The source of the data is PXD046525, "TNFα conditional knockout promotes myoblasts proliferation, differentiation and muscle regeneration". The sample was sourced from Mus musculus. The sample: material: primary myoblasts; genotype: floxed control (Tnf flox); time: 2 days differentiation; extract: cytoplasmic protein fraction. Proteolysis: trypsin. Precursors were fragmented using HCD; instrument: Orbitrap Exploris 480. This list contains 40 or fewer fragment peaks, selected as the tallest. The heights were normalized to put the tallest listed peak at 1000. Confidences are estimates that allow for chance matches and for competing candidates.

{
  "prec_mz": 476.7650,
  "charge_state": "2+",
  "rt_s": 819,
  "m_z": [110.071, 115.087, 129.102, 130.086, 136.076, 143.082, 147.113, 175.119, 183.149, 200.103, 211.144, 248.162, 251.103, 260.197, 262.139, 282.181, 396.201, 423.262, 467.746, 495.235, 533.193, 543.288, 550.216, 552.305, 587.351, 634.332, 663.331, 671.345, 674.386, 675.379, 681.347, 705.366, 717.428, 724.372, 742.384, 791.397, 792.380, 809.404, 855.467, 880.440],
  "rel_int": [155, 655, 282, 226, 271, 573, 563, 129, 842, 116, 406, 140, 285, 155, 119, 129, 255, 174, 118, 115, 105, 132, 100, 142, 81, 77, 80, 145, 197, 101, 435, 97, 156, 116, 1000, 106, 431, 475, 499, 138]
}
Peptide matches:
- PLAQSHATK, confident
Mods: none | Formula: C41H69N13O13 | Error: +1.7 ppm | Intensity explained: 48% | Cleavages seen: 7 of 8 | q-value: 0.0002 | Peptide ends: one end was not made by the enzyme | Residues whose order the peaks leave open: S5-H6
Peak identities: immonium H 110.071 | y1-H2O 129.102 | y1-NH3 130.086 | y1 147.113 | a2 183.149 | int(AQ) 200.103 | b2 211.144 | y2 248.162 | b3 282.181 | y5 543.288 | b6 634.332 | y6 671.345 | b7 705.366 | y7-H2O 724.372 | y7 742.384 | y8 855.467